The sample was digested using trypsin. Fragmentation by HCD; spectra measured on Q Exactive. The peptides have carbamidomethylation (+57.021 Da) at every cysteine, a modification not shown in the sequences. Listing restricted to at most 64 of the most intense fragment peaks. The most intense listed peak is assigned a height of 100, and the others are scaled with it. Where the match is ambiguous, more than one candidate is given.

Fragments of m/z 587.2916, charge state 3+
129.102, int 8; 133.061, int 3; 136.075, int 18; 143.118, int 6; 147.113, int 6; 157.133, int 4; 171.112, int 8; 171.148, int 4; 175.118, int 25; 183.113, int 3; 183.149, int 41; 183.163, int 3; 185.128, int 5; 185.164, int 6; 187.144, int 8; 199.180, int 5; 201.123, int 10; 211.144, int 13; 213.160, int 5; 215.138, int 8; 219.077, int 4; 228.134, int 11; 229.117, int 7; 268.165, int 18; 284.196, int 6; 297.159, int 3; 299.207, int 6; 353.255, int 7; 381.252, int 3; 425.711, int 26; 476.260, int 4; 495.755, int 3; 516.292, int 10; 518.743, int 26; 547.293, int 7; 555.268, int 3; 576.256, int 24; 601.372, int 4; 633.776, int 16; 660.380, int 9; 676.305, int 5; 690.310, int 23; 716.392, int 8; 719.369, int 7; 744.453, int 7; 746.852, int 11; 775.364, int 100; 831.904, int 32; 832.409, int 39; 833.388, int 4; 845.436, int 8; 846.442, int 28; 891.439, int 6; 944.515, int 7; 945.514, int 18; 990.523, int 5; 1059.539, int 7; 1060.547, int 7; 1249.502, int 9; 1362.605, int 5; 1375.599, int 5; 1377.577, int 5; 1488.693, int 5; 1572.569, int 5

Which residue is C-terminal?
Arginine, symbol R.

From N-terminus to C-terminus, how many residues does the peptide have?
It has 15 residues.

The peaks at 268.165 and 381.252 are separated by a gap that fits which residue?
The gap amounts to 113.087; the matching residue is leucine or isoleucine (L/I) at residue mass 113.084.

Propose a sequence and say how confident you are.
PLGLLDDADQERFDR
Assignment confidence: 99%

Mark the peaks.
y13 2+ 775.364; a2 183.149; y6-H2O 832.409; y14 2+ 831.904; y6 2+ 425.711; y8 2+ 518.743; y1 175.118; y9 2+ 576.256; y11 2+ 690.310; b3 268.165; b2 211.144; y12 2+ 746.852; LD-CO internal 201.123; y10-NH3 1249.502; LG internal 171.112; a4 353.255; LD internal 229.117; LG-CO internal 143.118; LGL internal 284.196; y6-NH3 833.388; y4 2+ 297.159; b4 381.252